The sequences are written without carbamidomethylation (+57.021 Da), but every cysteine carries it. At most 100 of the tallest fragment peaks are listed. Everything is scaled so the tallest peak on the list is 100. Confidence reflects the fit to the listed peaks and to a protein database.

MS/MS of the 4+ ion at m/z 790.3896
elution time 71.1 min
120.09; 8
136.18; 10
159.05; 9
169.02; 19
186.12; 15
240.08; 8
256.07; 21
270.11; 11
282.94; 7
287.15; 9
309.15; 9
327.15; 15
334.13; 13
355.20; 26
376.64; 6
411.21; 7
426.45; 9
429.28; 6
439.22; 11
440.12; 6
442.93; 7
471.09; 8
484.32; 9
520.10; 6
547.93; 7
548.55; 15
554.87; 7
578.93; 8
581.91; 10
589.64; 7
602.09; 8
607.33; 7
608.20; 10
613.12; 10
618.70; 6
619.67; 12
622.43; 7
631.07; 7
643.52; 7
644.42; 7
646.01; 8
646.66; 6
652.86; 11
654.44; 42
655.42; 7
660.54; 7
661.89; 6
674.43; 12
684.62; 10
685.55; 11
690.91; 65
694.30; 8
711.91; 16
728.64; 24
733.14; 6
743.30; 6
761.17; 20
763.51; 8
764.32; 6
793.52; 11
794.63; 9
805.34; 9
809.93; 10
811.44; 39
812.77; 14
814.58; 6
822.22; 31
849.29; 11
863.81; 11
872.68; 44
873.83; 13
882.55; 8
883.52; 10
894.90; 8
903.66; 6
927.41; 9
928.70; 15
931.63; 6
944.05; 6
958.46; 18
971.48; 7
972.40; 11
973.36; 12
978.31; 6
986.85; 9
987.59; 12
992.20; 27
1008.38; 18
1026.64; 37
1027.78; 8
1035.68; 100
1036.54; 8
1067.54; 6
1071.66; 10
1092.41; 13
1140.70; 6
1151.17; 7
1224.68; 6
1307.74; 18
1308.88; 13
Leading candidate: GQTGLSVAFDLPTQTGYDPDHELARGEVGK
ID confidence: probable, 90%
Molecular formula: C137H212N38O48
Calculated mass: 3157.5316 Da
Precursor mass error: -0.7 ppm
Matched intensity: 47%
Backbone bonds with an ion: 10 of 29
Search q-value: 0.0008
Protein match: Protein meaA (KEC54_01200, A0AAX3WFR7)
Marked peaks: [(120.09, "Imm-F"), (136.18, "Imm-Y"), (169.02, "b2-NH3"), (186.12, "b2"), (270.11, "b3-NH3"), (287.15, "b3"), (327.15, "b4-NH3"), (429.28, "a5"), (439.22, "b5-H2O"), (548.55, "y10++ or y15+++"), (643.52, "b7"), (654.44, "y12++"), (690.91, "y19+++"), (711.91, "y13++"), (728.64, "y20+++"), (793.52, "y14++"), (811.44, "y8-H2O"), (822.22, "y15++"), (872.68, "y16++ or y24+++"), (958.46, "y9 or b10-H2O"), (986.85, "y18++"), (1026.64, "y19-H2O++"), (1035.68, "y19++"), (1071.66, "b11-H2O"), (1307.74, "y12"), (1308.88, "y12 isotope")]

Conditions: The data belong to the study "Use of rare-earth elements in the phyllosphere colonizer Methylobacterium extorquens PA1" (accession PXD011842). Material from Methylorubrum extorquens PA1 was analysed. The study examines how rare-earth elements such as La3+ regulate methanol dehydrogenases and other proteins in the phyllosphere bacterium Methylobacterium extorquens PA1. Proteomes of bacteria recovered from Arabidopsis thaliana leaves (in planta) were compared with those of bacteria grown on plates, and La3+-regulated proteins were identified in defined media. The sample: strain: PA1; material: bacterial cells. Proteins were subjected to digestion with trypsin. The mass spectrometer used was Orbitrap Fusion, with HCD as the fragmentation method. Expect fragment mass errors of up to 0.5 m/z.